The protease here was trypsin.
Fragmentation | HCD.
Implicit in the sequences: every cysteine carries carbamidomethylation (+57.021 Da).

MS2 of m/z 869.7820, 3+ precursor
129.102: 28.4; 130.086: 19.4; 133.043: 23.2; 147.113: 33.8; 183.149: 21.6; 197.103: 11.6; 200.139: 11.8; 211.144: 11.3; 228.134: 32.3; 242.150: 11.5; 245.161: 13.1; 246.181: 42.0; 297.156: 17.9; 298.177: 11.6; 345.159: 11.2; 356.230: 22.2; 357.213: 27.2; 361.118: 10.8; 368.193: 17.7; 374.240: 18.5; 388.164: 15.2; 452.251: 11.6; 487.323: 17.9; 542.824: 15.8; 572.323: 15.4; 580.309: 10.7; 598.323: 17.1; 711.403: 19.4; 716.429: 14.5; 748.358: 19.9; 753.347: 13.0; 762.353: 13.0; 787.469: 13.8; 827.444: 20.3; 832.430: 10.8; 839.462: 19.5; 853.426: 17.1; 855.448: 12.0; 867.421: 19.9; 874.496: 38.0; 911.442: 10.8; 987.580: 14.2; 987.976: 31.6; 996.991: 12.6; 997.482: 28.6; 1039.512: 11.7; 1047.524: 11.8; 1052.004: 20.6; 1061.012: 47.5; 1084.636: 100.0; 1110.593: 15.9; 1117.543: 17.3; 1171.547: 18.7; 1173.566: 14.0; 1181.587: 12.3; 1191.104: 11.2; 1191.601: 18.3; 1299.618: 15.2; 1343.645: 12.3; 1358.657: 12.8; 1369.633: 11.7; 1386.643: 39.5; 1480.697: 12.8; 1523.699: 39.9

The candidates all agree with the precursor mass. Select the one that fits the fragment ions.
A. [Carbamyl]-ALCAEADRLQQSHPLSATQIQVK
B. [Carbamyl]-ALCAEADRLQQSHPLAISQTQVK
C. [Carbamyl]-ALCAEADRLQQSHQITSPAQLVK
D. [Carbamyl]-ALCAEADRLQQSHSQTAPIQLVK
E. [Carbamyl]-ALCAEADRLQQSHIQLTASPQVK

Candidate A. Number of matched b and y ions: 24 for A, 19 for B, 16 for C, 16 for D and 16 for E.

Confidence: 99%
Peak identities:
y1-18 129.102
y1-17 130.086
imm. C(cam) 133.043
y1 147.113
PL-28 internal 183.149
a2 200.139
PL internal 211.144
b2 228.134
LQ internal 242.150
y2 246.181
PLS internal 298.177
LCA internal 345.159
y3-18 356.230
y3-17 357.213
CAE internal 361.118
y3 374.240
b3 388.164
y4 487.323
y10^2 542.824
PLSATQ internal 598.323
y6 716.429
b13-18^2 753.347
b13^2 762.353
y7 787.469
y15^2 839.462
b15^2 867.421
y8 874.496
y9 987.580
b18-18^2 987.976
b18^2 996.991
b19-18^2 1052.004
b19^2 1061.012
y10 1084.636
y20^2 1110.593
b20^2 1117.543
b10 1171.547
b21^2 1181.587
b11 1299.618
b12-17 1369.633
b12 1386.643
b13 1523.699